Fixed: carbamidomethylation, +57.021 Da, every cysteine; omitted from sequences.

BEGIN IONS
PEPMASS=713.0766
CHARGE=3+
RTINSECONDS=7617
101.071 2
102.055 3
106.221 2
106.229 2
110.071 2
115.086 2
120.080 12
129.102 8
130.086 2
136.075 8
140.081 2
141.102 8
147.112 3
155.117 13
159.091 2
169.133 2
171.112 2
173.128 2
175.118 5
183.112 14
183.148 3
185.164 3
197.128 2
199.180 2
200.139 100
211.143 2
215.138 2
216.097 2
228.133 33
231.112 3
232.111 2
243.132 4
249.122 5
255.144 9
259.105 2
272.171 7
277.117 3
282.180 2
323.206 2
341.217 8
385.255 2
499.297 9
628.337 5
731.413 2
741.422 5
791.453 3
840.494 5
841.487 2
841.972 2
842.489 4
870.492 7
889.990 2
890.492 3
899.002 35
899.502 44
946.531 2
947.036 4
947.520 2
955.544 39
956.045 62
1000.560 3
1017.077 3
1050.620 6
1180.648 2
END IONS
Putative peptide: not identified

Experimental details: Source species: Saccharomycopsis capsularis. Experimental condition: strain: CBS5638; material: cells; time: 3 days (vegetative growth); medium: YPD agar. For digestion, trypsin was used. The instrument was Q Exactive, and the fragmentation method was HCD.